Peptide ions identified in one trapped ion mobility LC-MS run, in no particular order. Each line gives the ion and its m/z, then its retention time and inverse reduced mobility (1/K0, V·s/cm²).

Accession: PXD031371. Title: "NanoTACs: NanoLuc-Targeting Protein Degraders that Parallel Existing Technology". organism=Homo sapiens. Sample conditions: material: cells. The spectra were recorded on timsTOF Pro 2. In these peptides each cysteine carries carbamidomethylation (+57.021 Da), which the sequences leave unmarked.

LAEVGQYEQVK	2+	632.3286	51.8	0.915
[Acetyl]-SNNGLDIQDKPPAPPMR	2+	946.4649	71.3	1.096
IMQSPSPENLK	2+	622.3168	50.6	0.893
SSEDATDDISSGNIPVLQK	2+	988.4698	78.5	1.127
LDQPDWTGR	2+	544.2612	53.7	0.827
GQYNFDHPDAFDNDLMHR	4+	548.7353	76.0	0.805
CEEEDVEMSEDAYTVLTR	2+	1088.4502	91.2	1.164
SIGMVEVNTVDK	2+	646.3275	62.4	0.918
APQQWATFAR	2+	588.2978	62.6	0.868
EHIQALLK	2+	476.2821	42.9	0.826
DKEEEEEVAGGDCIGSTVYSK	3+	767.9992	61.4	0.882
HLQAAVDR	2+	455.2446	12.2	0.761
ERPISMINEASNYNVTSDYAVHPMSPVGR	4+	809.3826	87.3	0.984
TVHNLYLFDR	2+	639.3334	65.0	0.922
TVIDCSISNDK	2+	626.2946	46.7	0.903
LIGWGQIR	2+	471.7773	72.5	0.802
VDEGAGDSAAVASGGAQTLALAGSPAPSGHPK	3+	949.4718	70.9	1.095
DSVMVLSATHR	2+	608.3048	49.7	0.914
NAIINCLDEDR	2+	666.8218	64.3	0.941